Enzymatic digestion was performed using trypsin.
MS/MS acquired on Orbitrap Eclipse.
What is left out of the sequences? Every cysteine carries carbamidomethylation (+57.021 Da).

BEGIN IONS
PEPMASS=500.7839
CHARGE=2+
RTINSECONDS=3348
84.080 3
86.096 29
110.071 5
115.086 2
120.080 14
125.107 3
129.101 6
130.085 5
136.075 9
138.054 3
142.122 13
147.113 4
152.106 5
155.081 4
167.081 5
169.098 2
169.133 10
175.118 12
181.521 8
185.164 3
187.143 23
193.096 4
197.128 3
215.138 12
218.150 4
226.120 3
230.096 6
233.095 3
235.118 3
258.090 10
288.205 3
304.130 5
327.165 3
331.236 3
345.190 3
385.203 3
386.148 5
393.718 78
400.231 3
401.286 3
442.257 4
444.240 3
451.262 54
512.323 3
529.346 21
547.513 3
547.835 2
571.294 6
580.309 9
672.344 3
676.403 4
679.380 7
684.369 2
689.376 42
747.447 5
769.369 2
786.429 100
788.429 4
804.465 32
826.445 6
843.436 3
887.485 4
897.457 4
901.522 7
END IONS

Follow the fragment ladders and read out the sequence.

Neutral precursor mass: 999.553 Da, from m/z 500.7839 at charge 2+.

Here is the y series, read from the C-terminus and starting from water plus a proton (19.018):
y1 175.118: +156.100 = R
y2 288.205: +113.087 = L/I
y3 401.286: +113.081 = L/I
y4 529.346: +128.060 = Q
y5 689.376: +160.030 = C(+57.02)
y6 786.429: +97.053 = P
y7 887.485: +101.056 = T
Mass difference, last y ion to MH+: 113.08 = L/I

b ions, from the N-terminus, starting at a proton (1.007):
b2 215.138: +214.131 = a gap (could be L/I + T, in either order)
b 826.445: +611.307 = an open gap
Delta (MH+ - H2O - last b): 156.10 = R

Peptide match LTPCQLLR; calc. mass 999.554 Da. Note that the steps do not separate L from I.

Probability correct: 99%
Fragment assignments:
immonium L/I	86.096
y1	175.118
a2	187.143
b2-18	197.128
b2	215.138
int(PC-28)	230.096
int(PC)	258.090
y2	288.205
y5(2+)	345.190
y6-17(2+)	385.203
int(PCQ)	386.148
y6(2+)	393.718
y3	401.286
y7(2+)	444.240
y4-17	512.323
y4	529.346
y5-17	672.344
y5	689.376
y6	786.429
b7	826.445
y7	887.485